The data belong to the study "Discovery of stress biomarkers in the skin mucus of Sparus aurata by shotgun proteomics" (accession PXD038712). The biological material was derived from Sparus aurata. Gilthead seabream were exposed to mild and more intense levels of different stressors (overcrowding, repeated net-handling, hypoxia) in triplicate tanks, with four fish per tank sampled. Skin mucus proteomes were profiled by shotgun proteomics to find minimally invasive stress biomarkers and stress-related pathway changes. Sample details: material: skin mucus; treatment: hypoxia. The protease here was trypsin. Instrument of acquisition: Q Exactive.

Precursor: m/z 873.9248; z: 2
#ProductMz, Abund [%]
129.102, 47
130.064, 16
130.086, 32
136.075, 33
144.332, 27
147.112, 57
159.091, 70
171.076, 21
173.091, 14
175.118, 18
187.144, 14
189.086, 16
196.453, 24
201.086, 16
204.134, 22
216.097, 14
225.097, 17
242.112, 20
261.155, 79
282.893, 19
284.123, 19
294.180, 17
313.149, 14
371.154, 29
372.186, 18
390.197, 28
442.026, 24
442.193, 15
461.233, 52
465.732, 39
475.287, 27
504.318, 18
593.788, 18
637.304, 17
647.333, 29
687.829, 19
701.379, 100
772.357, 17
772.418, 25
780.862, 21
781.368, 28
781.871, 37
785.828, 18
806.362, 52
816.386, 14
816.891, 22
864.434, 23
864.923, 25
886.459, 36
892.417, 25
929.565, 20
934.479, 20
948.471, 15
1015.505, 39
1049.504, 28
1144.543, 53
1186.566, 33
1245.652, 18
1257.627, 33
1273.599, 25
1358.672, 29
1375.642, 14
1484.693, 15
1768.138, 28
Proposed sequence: TSAETLEENAPESQLK (firm)
Molecular formula: C72H119N19O31
Calculated mass: 1745.8319 Da
Mass error: +1.8 ppm
Source protein: GC-rich sequence DNA-binding factor 2 (gcfc2, A0A671UZV8)
Protein positions: 413-428
Protein's organism: Sparus aurata
Measured neutral mass: 1745.835 Da
Order not shown by the fragments: T1-S2, A3-E4, P11-E12, S13-L15
Matched peaks:
m/z 129.102: y1-H2O+
m/z 130.086: y1-NH3+
m/z 147.112: y1+
m/z 171.076: b2-H2O+
m/z 189.086: b2+
m/z 242.112: b3-H2O+
m/z 371.154: b4-H2O+
m/z 442.193: int. PESQ
m/z 475.287: y4+
m/z 701.379: y6+
m/z 772.418: y7+
m/z 886.459: y8+
m/z 1015.505: y9+
m/z 1144.543: y10+
m/z 1257.627: y11+
m/z 1358.672: y12+
Likely also present: LAWTSHDSTVSVAEGGK, 2+, precursor 872.92. Ions: y2+ 204.134, y3+ 261.155, y4+ 390.197, y5+ 461.233, y7+ 647.333, y10+ 934.479, y11+ 1049.504, y12+ 1186.566, y13+ 1273.599, b14+ 1484.693